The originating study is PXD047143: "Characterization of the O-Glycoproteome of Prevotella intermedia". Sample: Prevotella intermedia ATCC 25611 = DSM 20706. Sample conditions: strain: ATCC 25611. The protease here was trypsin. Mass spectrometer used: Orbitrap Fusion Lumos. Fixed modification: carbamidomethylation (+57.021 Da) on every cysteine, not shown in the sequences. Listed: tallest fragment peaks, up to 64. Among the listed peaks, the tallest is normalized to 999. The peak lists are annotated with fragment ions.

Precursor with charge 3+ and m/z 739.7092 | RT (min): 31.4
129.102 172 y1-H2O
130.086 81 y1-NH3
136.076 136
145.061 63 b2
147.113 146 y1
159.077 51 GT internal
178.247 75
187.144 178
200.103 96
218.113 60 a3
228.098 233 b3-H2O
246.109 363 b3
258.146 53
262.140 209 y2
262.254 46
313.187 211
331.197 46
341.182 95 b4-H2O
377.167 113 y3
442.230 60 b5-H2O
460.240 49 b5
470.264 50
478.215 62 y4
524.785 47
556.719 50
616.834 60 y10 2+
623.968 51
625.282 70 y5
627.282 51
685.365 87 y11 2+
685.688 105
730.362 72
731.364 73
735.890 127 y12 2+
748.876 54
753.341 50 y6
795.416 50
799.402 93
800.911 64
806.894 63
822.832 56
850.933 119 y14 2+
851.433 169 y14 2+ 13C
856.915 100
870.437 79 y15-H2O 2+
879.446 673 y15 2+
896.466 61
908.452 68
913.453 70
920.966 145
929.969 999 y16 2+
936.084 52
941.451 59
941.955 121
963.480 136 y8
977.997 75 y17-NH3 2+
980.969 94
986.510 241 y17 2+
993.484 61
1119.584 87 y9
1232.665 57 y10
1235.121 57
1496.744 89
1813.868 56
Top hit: SGTLTGTETHIRPLQFTDDK (99%)
Modifications: none
Monoisotopic mass: 2216.1073 Da
Precursor error: -0.7 ppm
Intensity explained: 64%
Cleavages seen: 16 of 19
Precursor neutral mass: 2216.106 Da